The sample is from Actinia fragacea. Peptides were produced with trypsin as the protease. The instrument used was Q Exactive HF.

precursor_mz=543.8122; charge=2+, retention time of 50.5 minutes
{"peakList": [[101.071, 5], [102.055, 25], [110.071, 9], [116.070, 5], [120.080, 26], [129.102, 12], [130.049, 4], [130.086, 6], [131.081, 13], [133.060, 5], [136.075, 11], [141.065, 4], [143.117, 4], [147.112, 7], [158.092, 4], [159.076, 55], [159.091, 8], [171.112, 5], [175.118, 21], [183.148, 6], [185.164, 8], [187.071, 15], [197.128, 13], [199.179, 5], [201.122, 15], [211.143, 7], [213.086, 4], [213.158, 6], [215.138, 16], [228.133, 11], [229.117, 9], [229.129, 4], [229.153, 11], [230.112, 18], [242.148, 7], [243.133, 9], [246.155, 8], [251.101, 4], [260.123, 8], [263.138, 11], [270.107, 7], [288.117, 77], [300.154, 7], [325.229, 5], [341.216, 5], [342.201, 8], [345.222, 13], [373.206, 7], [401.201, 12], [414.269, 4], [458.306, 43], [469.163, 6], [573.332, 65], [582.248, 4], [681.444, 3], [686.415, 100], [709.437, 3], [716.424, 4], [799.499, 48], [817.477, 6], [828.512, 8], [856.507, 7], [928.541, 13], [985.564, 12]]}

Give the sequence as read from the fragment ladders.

Neutral precursor mass: 1085.610 Da, from m/z 543.8122 at charge 2+.

For the y series, read from the C-terminus and start from water plus a proton (19.018):
y1 175.118: +156.100 = R
y2 246.155: +71.037 = A
y3 345.222: +99.067 = V
y4 458.306: +113.084 = L/I
y5 573.332: +115.026 = D
y6 686.415: +113.083 = L/I
y7 799.499: +113.084 = L/I
y8 928.541: +129.042 = E
y9 985.564: +57.023 = G
From the end of the y ladder to the whole peptide (MH+): 101.05 = T

From the N-terminus, the b series, with one proton (1.007) as its origin:
b2 159.076: +158.069 = perhaps A + S, or G + T (order unknown)
b3 288.117: +129.041 = E
b4 401.201: +113.084 = L/I

For the matched peptide, TGEILDIVAR, the calculated mass is 1085.608 Da. The mass differences alone cannot distinguish L from I.

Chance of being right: 99%
Fragment ions:
| m/z | ion |
|---|---|
| 102.055 | immonium E |
| 131.081 | a(2) |
| 141.065 | b(2)-18 |
| 143.117 | int VA-28 |
| 158.092 | y(1)-17 |
| 159.076 | b(2) |
| 171.112 | int VA |
| 175.118 | y(1) |
| 185.164 | int IV-28 |
| 187.071 | int GE |
| 201.122 | int LD-28 |
| 213.158 | int IV |
| 215.138 | int EI-28 |
| 229.117 | int LD |
| 229.129 | y(2)-17 |
| 243.133 | int EI |
| 246.155 | y(2) |
| 260.123 | a(3) |
| 270.107 | b(3)-18 |
| 288.117 | b(3) |
| 300.154 | int GEI |
| 342.201 | int ILD |
| 345.222 | y(3) |
| 373.206 | a(4) |
| 401.201 | b(4) |
| 458.306 | y(4) |
| 573.332 | y(5) |
| 686.415 | y(6) |
| 799.499 | y(7) |
| 928.541 | y(8) |
| 985.564 | y(9) |